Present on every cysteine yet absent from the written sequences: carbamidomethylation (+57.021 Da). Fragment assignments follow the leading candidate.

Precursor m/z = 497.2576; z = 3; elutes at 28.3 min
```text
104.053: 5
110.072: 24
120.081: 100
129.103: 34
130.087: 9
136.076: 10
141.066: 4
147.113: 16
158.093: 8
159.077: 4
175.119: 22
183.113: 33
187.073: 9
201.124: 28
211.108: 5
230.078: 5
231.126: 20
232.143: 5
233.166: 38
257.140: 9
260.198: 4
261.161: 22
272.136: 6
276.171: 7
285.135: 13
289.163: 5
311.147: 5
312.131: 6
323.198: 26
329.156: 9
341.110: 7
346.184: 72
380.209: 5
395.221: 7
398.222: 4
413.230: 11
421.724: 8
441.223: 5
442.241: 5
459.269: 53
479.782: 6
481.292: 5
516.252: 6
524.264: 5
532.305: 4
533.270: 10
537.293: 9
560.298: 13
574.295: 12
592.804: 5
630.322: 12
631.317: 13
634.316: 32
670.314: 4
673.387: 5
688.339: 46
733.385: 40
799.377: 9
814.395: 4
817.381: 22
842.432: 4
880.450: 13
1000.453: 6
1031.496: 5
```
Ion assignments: 110.07 (immonium H), 120.08 (immonium F), 158.09 (y1-NH3+), 159.08 (internal EG-CO), 175.12 (y1+), 187.07 (internal EG), 230.08 (internal GGD), 233.17 (internal FI-CO), 257.14 (internal HF-CO), 261.16 (internal FI), 272.14 (y2-NH3+), 276.17 (b2+), 285.14 (internal HF), 289.16 (y2+), 329.16 (y3-NH3+), 346.18 (y3+), 395.22 (b3-H2O+), 398.22 (internal HFI), 413.23 (b3+), 442.24 (y4-NH3+), 459.27 (y4+), 516.25 (b9++), 532.31 (a4+), 560.30 (b4+), 574.30 (y5+), 631.32 (y6+), 673.39 (b5+), 688.34 (y7+), 799.38 (y8-H2O+), 817.38 (y8+), 1031.50 (b9+)
First choice: FKHFIEGGDLGNR
Probability correct: 99%
Next best: n/a
Modified residues: none
Elemental formula: C67H100N20O19
Error: +2.4 ppm
Intensity explained: 59%
Bond coverage: 11 of 12
Protein: 60S ribosomal protein L7 (FUG_LOCUS477604, A0A4E9EIP7)
Neutral mass: 1488.751 Da
Order taken from the database: F1-K2

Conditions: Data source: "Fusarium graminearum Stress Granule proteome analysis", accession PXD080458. Organism(s): Fusarium graminearum. Proteolysis: trypsin. Source instrument: Q Exactive.